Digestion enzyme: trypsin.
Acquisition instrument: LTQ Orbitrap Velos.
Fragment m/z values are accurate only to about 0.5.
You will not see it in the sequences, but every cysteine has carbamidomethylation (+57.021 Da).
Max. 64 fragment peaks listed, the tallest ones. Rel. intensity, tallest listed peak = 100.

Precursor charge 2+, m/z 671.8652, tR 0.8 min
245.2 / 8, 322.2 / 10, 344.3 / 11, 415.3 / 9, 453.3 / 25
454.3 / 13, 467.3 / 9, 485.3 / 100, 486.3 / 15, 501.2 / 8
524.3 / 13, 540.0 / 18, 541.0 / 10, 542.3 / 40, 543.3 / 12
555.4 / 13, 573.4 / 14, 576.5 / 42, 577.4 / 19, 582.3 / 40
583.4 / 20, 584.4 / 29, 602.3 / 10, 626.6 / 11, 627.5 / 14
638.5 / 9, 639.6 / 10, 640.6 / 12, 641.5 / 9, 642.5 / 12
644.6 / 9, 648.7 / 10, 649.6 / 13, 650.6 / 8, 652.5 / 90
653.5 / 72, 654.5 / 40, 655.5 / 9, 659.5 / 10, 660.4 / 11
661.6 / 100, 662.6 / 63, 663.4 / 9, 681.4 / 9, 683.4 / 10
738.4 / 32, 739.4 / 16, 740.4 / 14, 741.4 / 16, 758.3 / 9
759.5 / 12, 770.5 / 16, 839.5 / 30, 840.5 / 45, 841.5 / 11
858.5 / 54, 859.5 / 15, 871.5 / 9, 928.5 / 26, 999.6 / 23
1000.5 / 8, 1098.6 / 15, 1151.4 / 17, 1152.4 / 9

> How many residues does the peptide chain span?
Length: 14 residues.

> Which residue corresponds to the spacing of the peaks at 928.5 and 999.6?
Between the peaks lies a gap of 71.1, matching alanine (A), for which the residue mass is 71.0.

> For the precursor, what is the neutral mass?
1341.716 Da. Working: subtract the proton mass 1.00728 from the m/z, then multiply by 2.

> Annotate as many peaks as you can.
* 485.3 = y5
* 584.4 = y6 +V
* 683.4 = y7 +V
* 770.5 = y8 +S
* 871.5 = y9 +T
* 928.5 = y10 +G
* 999.6 = y11 +A
* 1098.6 = y12 +V
* 245.2 = b2 +PF
* 344.3 = b3 +V
* 415.3 = b4 +A
* 573.4 = b6 +GT
* 660.4 = b7 +S
* 759.5 = b8 +V
* 858.5 = b9 +V
* 741.4 = b8-H2O
* 840.5 = b9-H2O
* 486.3 = y5 iso1
* 841.5 = b9-H2O iso1
* 859.5 = b9 iso1
* 1000.5 = y11 iso1

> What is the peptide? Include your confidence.
- PFVAGTSVVPPSGK 0.99